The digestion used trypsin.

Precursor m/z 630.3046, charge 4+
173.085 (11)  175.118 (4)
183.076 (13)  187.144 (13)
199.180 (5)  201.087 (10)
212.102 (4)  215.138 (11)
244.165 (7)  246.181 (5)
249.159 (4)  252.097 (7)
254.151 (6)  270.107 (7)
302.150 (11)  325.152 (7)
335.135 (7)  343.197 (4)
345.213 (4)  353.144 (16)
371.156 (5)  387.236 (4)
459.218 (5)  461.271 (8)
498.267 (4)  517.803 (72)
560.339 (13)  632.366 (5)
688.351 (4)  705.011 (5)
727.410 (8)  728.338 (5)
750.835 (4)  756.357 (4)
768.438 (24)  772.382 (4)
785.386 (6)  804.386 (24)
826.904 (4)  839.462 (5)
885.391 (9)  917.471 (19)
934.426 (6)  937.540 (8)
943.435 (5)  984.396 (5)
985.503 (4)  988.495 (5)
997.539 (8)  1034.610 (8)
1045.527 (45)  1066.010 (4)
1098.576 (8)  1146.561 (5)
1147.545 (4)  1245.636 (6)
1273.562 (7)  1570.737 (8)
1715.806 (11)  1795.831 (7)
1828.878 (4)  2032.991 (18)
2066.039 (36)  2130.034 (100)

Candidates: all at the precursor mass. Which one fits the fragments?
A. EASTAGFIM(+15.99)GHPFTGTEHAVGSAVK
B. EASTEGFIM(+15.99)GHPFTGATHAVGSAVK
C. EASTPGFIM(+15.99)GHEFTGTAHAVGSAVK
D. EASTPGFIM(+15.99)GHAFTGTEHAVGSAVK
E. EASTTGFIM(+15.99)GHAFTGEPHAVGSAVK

Choose C, EASTPGFIM(+15.99)GHEFTGTAHAVGSAVK.

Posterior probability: 99%
Peak identities: 246.181 -> y2+, 461.271 -> y5+, 560.339 -> y6+, 768.438 -> y8+, 839.462 -> y9+, 997.539 -> y11+, 1098.576 -> y12+, 1245.636 -> y13+, 1715.806 -> y17+, 1828.878 -> y18+, 988.495 -> y19++, 2032.991 -> y20+, 2130.034 -> y21+, 201.087 -> b2+, 1273.562 -> b12+, 2066.039 -> y21-CH4SO+, 183.076 -> b2-H2O+, 270.107 -> b3-H2O+, 371.156 -> b4-H2O+, 785.386 -> b8-H2O+, 302.150 -> int PGF